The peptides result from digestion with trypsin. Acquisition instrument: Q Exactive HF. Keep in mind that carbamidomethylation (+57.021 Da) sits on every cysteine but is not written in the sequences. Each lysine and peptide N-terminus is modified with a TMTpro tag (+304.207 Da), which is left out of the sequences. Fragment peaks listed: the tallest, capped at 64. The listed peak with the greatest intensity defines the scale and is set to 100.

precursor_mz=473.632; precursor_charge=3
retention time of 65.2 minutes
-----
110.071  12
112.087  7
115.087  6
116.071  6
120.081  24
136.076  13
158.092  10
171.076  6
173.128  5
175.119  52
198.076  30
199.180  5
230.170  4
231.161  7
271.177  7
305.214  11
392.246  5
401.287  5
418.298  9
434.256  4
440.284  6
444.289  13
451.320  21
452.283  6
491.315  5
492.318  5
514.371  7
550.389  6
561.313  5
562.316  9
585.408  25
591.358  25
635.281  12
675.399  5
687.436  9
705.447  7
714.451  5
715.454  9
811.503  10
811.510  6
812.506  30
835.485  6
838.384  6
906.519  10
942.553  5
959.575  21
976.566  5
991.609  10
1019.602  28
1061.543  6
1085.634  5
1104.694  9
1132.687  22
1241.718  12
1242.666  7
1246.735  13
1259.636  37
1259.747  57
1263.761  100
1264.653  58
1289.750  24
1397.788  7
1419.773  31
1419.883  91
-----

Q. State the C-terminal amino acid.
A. That is arginine (R).

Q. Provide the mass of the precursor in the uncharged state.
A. Taking the proton mass 1.00728 off the m/z and then multiplying by 3 gives 1417.874 Da.

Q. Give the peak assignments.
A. imm(R-NH3) at 112.09, imm(F) at 120.08, y1-NH3 at 158.09, y1 at 175.12, b1++ at 231.16, y2-NH3 at 271.18, whole tag at 305.21, y3 at 401.29, y4 at 514.37, y5 at 585.41, b2-NH3 at 591.36, y6 at 714.45, y7 at 811.50

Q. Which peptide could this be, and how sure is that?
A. RFPEALLLR (99%)

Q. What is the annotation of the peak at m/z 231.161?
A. The peak at m/z 231.161 belongs to b1++, i.e. the first residue (R), charge 2+.

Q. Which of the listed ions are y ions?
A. y1, y3, y4, y5, y6 and y7.

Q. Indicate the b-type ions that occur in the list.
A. b1.